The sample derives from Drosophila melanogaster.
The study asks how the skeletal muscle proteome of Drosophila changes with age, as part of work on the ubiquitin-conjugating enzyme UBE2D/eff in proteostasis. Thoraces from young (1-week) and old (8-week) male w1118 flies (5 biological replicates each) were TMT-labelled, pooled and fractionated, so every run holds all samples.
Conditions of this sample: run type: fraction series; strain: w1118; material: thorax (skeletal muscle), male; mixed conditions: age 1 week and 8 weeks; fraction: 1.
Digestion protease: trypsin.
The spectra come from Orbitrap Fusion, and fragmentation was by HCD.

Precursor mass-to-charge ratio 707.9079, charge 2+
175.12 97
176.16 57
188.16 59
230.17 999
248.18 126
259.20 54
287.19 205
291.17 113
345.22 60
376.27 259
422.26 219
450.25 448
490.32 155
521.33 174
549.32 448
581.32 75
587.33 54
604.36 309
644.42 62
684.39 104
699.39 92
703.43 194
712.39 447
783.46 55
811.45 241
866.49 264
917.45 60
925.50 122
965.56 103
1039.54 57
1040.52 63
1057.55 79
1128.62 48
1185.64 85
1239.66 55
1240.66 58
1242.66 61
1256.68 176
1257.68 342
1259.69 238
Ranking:
1) (+229.16)-GYVYVNNK(+229.16): 0.99
Molecular formula: C60[13C]8H105N13[15N]2O17; Calculated monoisotopic mass: 1413.8022 Da; Error: -0.7 ppm; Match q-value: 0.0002; Protein: NADH dehydrogenase (ubiquinone) 23 kDa subunit (ND-23, Q9VF27); Location: 42-49; Organism: Drosophila melanogaster; Precursor neutral mass: 1413.801 Da
Fragment ions:
175.12 97 ?
176.16 57 ?
188.16 59 ?
230.17 999 whole tag
248.18 126 ?
259.20 54 a1
287.19 205 b1
291.17 113 ?
345.22 60 ?
376.27 259 y1
422.26 219 a2
450.25 448 b2
490.32 155 y2
521.33 174 a3
549.32 448 b3
581.32 75 ?
587.33 54 y3-NH3
604.36 309 y3
644.42 62 ?
684.39 104 a4
699.39 92 precursor-NH3^2+
703.43 194 y4
712.39 447 b4
783.46 55 a5
811.45 241 b5
866.49 264 y5
917.45 60 ?
925.50 122 b6
965.56 103 y6
1039.54 57 b7
1040.52 63 ?
1057.55 79 ?
1128.62 48 y7
1185.64 85 ?
1239.66 55 ?
1240.66 58 ?
1242.66 61 ?
1256.68 176 ?
1257.68 342 ?
1259.69 238 ?